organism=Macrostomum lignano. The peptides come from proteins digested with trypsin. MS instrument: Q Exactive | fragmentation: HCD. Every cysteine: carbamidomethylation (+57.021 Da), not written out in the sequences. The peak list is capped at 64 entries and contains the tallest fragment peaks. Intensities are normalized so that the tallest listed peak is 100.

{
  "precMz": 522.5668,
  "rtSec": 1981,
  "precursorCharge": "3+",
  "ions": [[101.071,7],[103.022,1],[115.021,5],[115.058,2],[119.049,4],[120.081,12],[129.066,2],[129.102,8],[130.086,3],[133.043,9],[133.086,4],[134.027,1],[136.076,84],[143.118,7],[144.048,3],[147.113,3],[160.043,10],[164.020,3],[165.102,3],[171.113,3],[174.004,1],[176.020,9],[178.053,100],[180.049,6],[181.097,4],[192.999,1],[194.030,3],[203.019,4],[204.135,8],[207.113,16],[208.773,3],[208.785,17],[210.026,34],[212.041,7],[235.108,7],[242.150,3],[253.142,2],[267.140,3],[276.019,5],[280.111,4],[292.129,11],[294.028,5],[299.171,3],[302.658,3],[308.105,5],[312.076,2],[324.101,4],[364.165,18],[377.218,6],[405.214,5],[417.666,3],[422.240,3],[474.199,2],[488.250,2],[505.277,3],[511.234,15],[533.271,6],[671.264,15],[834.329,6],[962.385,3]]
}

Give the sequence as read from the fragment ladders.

The neutral mass of the precursor (m/z 522.5668, 3+) is 1564.679 Da.

Series: y; read from: C-terminus; start: water plus a proton (19.018):
y1 147.113: +128.095 = K
y2 204.135: +57.022 = G
y3 364.165: +160.030 = C(+57.02)
y4 511.234: +147.069 = F
y5 671.264: +160.030 = C(+57.02)
y6 834.329: +163.065 = Y
y 962.385: +128.056 = maybe Q, or A + G; order not shown
Delta (MH+ - last y): 603.30 = an unread stretch

b ions, from the N-terminus, starting at a proton (1.007):
b2 235.108: +234.101 = maybe A + Y, or F + S, or H + P; order not shown
b3 292.129: +57.021 = G
b4 405.214: +113.085 = L/I
b5 533.271: +128.057 = Q

b 533.271 plus y 962.385 differs from the neutral mass plus two protons by 71.04 = A

Together the steps give {234.101}GLQA{128.056}YCFCGK, with each open stretch written as its mass. Mass does not tell L from I, so L stands for either.

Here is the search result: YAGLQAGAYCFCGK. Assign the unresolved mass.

234.101: YA, 234.100 by calculation
128.056: GA, 128.059 by calculation
The peptide's calculated mass is 1564.680 Da.

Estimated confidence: almost certain, 99%
Assigned peaks: 101.07 [immonium Q], 120.08 [immonium F], 129.07 [int(AG)], 129.10 [y1-H2O+], 130.09 [y1-NH3+], 133.04 [immonium C(cam)], 136.08 [immonium Y], 143.12 [int(GL-CO)], 147.11 [y1+], 171.11 [int(GL)], 204.14 [y2+], 207.11 [a2+], 235.11 [b2+], 242.15 [int(LQ)], 280.11 [int(CF-CO)], 292.13 [b3+], 299.17 [int(GLQ)], 308.11 [int(CF)], 324.10 [int(YC)], 364.17 [y3+], 377.22 [a4+], 405.21 [b4+], 417.67 [y6++], 505.28 [a5+], 511.23 [y4+], 533.27 [b5+], 671.26 [y5+], 834.33 [y6+], 962.39 [y8+]